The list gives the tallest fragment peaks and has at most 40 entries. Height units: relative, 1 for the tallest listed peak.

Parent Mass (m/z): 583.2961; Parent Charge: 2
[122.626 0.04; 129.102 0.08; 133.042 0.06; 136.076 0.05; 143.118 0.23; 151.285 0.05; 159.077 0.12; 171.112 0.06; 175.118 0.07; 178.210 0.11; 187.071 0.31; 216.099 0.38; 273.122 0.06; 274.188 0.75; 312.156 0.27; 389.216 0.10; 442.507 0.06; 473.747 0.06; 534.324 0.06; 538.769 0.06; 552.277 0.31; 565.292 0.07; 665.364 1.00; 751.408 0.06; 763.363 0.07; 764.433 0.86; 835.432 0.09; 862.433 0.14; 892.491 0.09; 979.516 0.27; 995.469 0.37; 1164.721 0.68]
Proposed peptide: GESQVLYDVR
Conf.: 99%
PTMs: none; Chemical formula: C50H80N14O18; Calculated monoisotopic mass: 1164.5775 Da; Cleavages seen: 8 of 9; Precursor neutral mass: 1164.578 Da; Residues whose order the peaks leave open: G1-E2
Identified fragments:
[122.626 0.04 (unassigned); 129.102 0.08 (unassigned); 133.042 0.06 (unassigned); 136.076 0.05 (imm(Y)); 143.118 0.23 (unassigned); 151.285 0.05 (unassigned); 159.077 0.12 (a2); 171.112 0.06 (unassigned); 175.118 0.07 (y1); 178.210 0.11 (unassigned); 187.071 0.31 (b2); 216.099 0.38 (internal SQ); 273.122 0.06 (unassigned); 274.188 0.75 (y2); 312.156 0.27 (unassigned); 389.216 0.10 (y3); 442.507 0.06 (unassigned); 473.747 0.06 (unassigned); 534.324 0.06 (unassigned); 538.769 0.06 (unassigned); 552.277 0.31 (y4); 565.292 0.07 (unassigned); 665.364 1.00 (y5); 751.408 0.06 (unassigned); 763.363 0.07 (unassigned); 764.433 0.86 (y6); 835.432 0.09 (unassigned); 862.433 0.14 (unassigned); 892.491 0.09 (y7); 979.516 0.27 (y8); 995.469 0.37 (unassigned); 1164.721 0.68 (unassigned)]

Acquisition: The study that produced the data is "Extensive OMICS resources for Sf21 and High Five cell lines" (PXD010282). Organisms in this study: Spodoptera frugiperda and Trichoplusia ni. Sample details: strain: High Five; material: cells; extract: tryptic peptides, high pH reversed-phase prefractionated; method: MaxQuant Andromeda peak list, HCD FTMS. For digestion, trypsin was used. The peak lists were processed by MaxQuant, which moves fragments of known charge to their 1+ m/z.